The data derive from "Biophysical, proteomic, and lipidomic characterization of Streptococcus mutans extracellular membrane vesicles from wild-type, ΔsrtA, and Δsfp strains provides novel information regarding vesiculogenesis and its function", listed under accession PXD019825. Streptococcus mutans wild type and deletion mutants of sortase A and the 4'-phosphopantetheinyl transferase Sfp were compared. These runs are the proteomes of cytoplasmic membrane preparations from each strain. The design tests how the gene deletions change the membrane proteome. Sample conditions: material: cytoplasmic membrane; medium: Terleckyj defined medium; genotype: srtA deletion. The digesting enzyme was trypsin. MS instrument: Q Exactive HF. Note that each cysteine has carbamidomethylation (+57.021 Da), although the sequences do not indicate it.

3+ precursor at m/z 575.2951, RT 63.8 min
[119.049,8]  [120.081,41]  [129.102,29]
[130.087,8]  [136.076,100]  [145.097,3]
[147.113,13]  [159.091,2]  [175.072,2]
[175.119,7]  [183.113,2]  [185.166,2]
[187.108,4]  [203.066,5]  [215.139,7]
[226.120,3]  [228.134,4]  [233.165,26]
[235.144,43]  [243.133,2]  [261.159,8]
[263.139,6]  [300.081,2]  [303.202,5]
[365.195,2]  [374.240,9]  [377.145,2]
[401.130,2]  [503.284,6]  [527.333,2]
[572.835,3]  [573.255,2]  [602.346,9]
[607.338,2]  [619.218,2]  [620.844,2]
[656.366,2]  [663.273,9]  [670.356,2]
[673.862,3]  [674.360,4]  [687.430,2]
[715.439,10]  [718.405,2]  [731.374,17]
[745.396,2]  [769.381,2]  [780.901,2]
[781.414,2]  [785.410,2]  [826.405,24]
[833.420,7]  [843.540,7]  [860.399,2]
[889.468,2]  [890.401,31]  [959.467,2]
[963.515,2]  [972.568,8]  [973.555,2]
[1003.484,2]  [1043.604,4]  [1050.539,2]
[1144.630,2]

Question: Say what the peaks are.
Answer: 147.113 (y1 +K), 303.202 (y3 +GV), 374.240 (y4 +A), 503.284 (y5 +E), 602.346 (y6 +V), 715.439 (y7 +L), 843.540 (y8 +K), 972.568 (y9 +E), 1043.604 (y10 +A), 572.835 (y11²⁺ +T), 673.862 (y13²⁺ +SD), 731.374 (y14²⁺ +D), 780.901 (y15²⁺ +V), 263.139 (b2 +YV), 129.102 (y1-H2O), 130.087 (y1-NH3), 663.273 (b6-H2O), 235.144 (a2), 175.072 (internal-DS-CO), 203.066 (internal-DS), 228.134 (internal-AGV), 136.076 (immonium Y)

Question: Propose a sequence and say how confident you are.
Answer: YVDSDTAEKLVEAGVK (very high)

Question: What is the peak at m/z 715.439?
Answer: At m/z 715.439 the ion is y7, which denotes the last 7 residues (LVEAGVK), charge 1+.

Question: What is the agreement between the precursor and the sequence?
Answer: Since the calculated m/z is 575.2965, the error works out to -2.4 ppm.